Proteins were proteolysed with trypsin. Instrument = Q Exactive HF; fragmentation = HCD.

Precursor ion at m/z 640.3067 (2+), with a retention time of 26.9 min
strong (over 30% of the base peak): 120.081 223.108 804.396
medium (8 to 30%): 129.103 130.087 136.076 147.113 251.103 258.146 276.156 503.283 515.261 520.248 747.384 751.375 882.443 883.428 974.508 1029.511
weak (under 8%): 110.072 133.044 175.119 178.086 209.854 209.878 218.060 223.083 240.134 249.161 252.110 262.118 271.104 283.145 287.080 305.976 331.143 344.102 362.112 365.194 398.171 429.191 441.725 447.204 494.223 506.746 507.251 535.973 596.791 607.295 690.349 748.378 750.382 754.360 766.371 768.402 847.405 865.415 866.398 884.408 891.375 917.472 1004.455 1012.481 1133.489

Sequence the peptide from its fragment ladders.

The precursor at m/z 640.3067, charge 2+, has a neutral mass of 1278.599 Da.

y series from the C-terminal end, starting value H2O + H+ (19.018):
y1 147.113: +128.095 = K
y2 276.156: +129.043 = E
y4 503.283: +227.127 = possibly A + R, or L/I + N, or Q + V
y6 768.402: +265.119 = possibly H + Q
y7 882.443: +114.041 = N
y8 1029.511: +147.068 = F
Interval from the last y ion to the full peptide (MH+): 250.10 = possibly S + Y

With a proton (1.007) as the starting point, the b ladder from the N-terminus reads:
b2 251.103: +250.096 = possibly S + Y
b3 398.171: +147.068 = F
b ion 891.375: +493.204 = a gap, not read here
b ion 1004.455: +113.080 = L/I
Between the last b ion and the whole peptide (MH+ - H2O): 257.14 = possibly E + K, or R + T

Across the two ladders, b 891.375 to the complement of y 503.283: 114.04 = N

Sequence with mass gaps: {250.096}FN{265.119}NLEK. L = Leu or Ile.

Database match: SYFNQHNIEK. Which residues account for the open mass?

250.096 = SY (calculated 250.095)
265.119 = QH (calculated 265.117)
Peptide mass: 1278.599 Da (calculated).

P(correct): 0.99
Matched peaks: 110.072 [Imm-H] | 120.081 [Imm-F] | 129.103 [y1-18] | 130.087 [y1-17] | 136.076 [Imm-Y] | 147.113 [y1] | 223.108 [a2] | 251.103 [b2] | 252.110 [internal HN] | 258.146 [y2-18] | 262.118 [internal FN] | 276.156 [y2] | 365.194 [internal HNI] | 398.171 [b3] | 441.725 [y7^2+] | 494.223 [b8-17^2+] | 503.283 [y4] | 506.746 [y8-17^2+] | 507.251 [y8-17^2+ M+1] | 515.261 [y8^2+] | 596.791 [y9^2+] | 751.375 [y6-17] | 768.402 [y6] | 865.415 [y7-17] | 882.443 [y7] | 891.375 [b7] | 1004.455 [b8] | 1012.481 [y8-17] | 1029.511 [y8]